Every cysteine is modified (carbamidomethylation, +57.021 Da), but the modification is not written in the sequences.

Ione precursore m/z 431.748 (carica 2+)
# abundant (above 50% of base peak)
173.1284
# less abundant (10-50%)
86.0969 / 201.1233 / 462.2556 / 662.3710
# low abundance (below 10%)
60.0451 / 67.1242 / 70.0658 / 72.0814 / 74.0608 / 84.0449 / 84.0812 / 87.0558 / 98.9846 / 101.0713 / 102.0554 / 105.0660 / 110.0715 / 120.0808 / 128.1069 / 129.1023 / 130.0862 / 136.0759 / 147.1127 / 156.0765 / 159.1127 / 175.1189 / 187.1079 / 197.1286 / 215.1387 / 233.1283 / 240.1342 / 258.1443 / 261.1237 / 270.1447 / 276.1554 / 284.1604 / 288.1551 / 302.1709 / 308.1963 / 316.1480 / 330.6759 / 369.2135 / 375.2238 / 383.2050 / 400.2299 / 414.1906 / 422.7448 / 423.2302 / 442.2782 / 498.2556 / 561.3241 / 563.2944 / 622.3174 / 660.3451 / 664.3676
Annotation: 60.0451: imm. S, 72.0814: imm. V, 74.0608: imm. T, 84.0449: imm. E-H2O, 84.0812: imm. K-NH3, 102.0554: imm. E, 129.1023: y1-H2O, 130.0862: y1-NH3, 147.1127: y1, 159.1127: internal-VS-CO, 173.1284: a2, 187.1079: internal-VS, 201.1233: b2, 258.1443: y2-H2O, 270.1447: internal-TVS-H2O, 276.1554: y2, 284.1604: b3-H2O, 288.1551: internal-TVS, 302.1709: b3, 316.1480: internal-SVE, 375.2238: y3, 422.7448: prec-H2O 2+, 423.2302: prec-NH3 2+, 462.2556: y4, 561.3241: y5, 662.3710: y6
Best candidate: VTTVSVEK (prob. 99%)
Mods: none; Elemental formula: C37H67N9O14; Calculated monoisotopic mass: 861.4807 Da; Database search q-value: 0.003; Source protein: FHA domain-containing protein (NEZAVI_LOCUS13663, A0A9P0HMF9); Residues: 2076-2083; Organism: Nezara viridula; Precursor neutral mass: 861.481 Da; Order not fixed by the main ion series: V1-T2

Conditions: The specimen is from Nezara viridula. Conditions of this sample: material: salivary glands; sex and stage: mature female; extract: soluble protein extract, trypsin digest. Protease for the digest: trypsin. For these measurements the instrument was Q Exactive Plus.